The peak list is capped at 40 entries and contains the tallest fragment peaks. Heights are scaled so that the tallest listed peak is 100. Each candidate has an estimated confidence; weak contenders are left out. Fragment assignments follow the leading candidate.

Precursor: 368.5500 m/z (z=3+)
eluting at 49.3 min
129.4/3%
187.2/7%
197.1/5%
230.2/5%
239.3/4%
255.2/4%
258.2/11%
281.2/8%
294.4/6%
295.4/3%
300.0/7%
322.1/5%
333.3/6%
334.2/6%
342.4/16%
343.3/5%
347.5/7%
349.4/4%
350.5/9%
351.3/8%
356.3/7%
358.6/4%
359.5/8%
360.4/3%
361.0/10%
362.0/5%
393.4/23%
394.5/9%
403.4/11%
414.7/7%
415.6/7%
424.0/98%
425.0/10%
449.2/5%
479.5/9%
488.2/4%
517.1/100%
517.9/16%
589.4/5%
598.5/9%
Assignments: 294.4: y2 +FK, 393.4: y3 +V, 424.0: y7++, 517.1: y8++ +W, 258.2: b2 +AW, 598.5: b5 +RPS, 300.0: b5++, 356.3: b6++ +I, 479.5: b8++ +VF, 230.2: a2, 394.5: y3 iso1
Assignment: AWRPSIVFK (prob. 0.99)
Mods: none
Chemical formula: C54H82N14O11
Monoisotopic mass: 1102.6287 Da
Precursor error: -0.5 ppm
Intensity explained: 59%
Bond coverage: 6 of 8
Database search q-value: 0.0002
Order taken from the database: R3-S5

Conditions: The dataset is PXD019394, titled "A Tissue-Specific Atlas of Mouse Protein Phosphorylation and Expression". The biological material was derived from Mus musculus. The sample was digested using trypsin. Mass spectrometer: LTQ Orbitrap. Fragmentation method: CID. Expect fragment mass errors of up to 0.5 m/z.